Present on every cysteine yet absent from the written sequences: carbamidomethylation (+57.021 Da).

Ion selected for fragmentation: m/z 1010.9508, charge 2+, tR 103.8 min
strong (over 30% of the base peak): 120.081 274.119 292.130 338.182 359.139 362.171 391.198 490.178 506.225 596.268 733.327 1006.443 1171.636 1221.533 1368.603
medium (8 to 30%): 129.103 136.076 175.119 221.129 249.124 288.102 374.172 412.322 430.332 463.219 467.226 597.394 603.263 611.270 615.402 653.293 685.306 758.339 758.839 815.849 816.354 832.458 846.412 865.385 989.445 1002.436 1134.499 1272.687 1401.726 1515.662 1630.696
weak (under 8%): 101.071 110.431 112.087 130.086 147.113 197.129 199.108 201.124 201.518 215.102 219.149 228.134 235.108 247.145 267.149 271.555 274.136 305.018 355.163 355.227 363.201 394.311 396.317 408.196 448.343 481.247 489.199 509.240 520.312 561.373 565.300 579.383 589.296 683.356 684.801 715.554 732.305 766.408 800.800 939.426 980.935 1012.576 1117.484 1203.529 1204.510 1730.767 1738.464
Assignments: 175.119 y(1) +R, 338.182 y(2) +Y, 467.226 y(3) +E, 596.268 y(4) +E, 733.327 y(5) +H, 846.412 y(6) +L, 1006.443 y(7) +C, 1134.499 y(8) +Q, 1221.533 y(9) +S, 611.270 y(9)^2+, 1368.603 y(10) +F, 684.801 y(10)^2+, 1515.662 y(11) +F, 758.339 y(11)^2+, 1630.696 y(12) +D, 815.849 y(12)^2+, 865.385 y(13)^2+ +V, 292.130 b(2) +[Carbamyl]-TF, 391.198 b(3) +V, 506.225 b(4) +D, 653.293 b(5) +F, 1117.484 y(8)-NH3, 1203.529 y(9)-H2O, 1204.510 y(9)-NH3, 274.119 b(2)-H2O, 363.201 a(3), 1002.436 precursor-NH3^2+, 215.102 int VD, 219.149 int FV-CO, 235.108 int FS, 247.145 int FV, 362.171 int FVD, 509.240 int FVDF, 101.071 imm. Q, 112.087 imm. R-NH3, 120.081 imm. F, 136.076 imm. Y, 758.839 y(11)^2+ M+1, 816.354 y(12)^2+ M+1
Possible identities: {"[Carbamyl]-TFVDFFSQCLHEEYR": 0.99}
Modified residues: carbamylation on the N-terminus | Molecular formula: C91H125N23O28S | Monoisotopic mass: 2019.8785 Da | Protein match: Very-long-chain 3-oxoacyl-CoA reductase (HSD17B12, Q53GQ0) | Location: 207-221 | Species: Homo sapiens | Observed mass: 2019.887 Da

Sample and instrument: Organism: Homo sapiens. Digestion was done with trypsin. The spectra were recorded with HCD fragmentation.